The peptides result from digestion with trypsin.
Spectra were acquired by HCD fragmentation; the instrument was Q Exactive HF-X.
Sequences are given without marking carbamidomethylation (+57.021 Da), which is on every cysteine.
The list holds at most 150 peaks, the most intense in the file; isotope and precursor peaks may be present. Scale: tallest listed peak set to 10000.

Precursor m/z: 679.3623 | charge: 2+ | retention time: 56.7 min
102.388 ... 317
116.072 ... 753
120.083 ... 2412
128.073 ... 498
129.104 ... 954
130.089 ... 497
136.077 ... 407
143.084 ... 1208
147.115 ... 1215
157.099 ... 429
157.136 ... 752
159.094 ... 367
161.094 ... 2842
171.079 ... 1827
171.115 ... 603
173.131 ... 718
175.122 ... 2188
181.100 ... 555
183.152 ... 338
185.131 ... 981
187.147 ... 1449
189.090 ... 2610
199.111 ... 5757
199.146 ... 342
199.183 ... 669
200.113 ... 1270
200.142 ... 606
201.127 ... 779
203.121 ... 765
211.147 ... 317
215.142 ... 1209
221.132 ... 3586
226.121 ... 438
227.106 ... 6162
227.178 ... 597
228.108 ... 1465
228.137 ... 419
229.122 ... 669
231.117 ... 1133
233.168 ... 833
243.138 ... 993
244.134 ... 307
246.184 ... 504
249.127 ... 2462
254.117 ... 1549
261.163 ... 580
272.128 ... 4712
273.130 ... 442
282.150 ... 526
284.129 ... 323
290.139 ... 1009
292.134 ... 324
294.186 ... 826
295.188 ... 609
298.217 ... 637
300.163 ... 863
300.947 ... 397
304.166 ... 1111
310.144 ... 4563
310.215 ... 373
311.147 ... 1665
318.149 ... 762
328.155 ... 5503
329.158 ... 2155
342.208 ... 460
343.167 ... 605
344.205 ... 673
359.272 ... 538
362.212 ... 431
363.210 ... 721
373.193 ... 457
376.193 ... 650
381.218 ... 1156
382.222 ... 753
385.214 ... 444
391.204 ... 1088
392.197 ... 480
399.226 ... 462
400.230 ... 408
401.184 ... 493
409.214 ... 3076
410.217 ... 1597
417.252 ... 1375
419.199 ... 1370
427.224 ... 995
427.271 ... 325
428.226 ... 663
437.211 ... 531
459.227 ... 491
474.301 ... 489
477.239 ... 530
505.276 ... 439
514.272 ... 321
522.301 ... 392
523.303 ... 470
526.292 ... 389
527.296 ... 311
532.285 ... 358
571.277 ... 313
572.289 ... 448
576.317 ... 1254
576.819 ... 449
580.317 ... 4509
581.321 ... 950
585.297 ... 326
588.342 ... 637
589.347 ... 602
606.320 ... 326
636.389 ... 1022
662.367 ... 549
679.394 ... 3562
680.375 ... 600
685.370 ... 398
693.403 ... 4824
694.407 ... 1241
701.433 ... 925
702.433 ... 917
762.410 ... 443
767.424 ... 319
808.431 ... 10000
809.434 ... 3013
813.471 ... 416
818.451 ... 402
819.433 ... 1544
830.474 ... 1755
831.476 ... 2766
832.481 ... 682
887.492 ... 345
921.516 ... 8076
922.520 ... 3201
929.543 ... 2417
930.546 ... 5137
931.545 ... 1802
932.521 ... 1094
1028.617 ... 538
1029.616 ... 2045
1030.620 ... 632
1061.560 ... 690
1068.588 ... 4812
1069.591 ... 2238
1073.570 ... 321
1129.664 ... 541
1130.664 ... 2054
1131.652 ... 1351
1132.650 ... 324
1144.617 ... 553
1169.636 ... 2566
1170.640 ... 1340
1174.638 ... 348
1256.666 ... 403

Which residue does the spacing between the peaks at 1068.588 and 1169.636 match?
A gap of 101.048 fits threonine (T), residue mass 101.048.

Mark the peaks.
y1: 175.122
y2: 304.166
y3: 417.252
y4: 580.317
y5: 693.403
y6: 808.431
y7: 921.516
y8: 1068.588
y9: 1169.636
y10: 1256.666
b2: 189.090
b3: 290.139
b4: 437.211
y9-H2O^2: 576.317
b2-H2O: 171.079
b3-H2O: 272.128
b4-H2O: 419.199
b5-H2O: 532.285
a2: 161.094
a4: 409.214
internal LDI: 342.208
internal TFL: 362.212
internal FLD: 376.193
internal TFLD: 477.239
internal LDIY: 505.276
imm. F: 120.083
imm. Y: 136.077
b3-H2O M+1: 273.130
a4 M+1: 410.217
y9-H2O^2 M+1: 576.819
y4 M+1: 581.321
y5 M+1: 694.407
y6 M+1: 809.434
y7 M+1: 922.520
y8 M+1: 1069.591
y9 M+1: 1170.640

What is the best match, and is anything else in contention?
TSTFLDIYIER
Match probability: 0.99
Probably mixed in: AILELGGVADVSSK/2 at m/z 679.89, with y1 147.115, b2 185.131, b3 298.217, y6 606.320, y8 762.410, y9 819.433, y10 932.521, y11 1061.560